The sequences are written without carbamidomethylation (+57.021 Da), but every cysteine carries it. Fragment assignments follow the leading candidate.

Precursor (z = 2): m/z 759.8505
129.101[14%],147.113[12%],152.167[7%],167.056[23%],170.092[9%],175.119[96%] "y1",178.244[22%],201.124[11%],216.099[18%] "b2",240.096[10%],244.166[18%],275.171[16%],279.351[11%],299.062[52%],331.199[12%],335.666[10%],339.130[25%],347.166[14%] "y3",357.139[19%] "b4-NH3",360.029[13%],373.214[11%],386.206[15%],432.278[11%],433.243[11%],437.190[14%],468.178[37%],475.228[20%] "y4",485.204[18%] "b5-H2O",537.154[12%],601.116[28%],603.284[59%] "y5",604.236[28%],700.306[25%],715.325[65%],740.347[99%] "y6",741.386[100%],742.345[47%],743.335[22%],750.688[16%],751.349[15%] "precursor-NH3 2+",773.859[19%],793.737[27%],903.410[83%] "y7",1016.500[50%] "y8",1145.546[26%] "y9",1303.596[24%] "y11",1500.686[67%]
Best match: QSGTELYHQQGDR (99%)
Modified residues: none
Share of listed intensity explained: 40%
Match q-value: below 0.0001
Protein match: LTD domain-containing protein (g.39351, A0A1B6EN38)
Location: 570-582
Residues whose order the peaks leave open: Q1-S2, G3-T4, G11-D12

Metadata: The study traces how sperm conjugation evolved across arthropods and uses comparative proteomics of spermatostyles (sperm conjugate structures) from true bugs to test for molecular convergence with beetles. Spermatostyles pooled from several males were prepared in two replicate samples per species, each split into four gel slices. Conditions of this sample: organism: Cuerna striata; material: spermatostyles (pooled from several males); extract: SDS-PAGE gel slice, in-gel tryptic digest; fraction: gel slice 2. The protease here was trypsin. Acquisition was done on Orbitrap Fusion Lumos.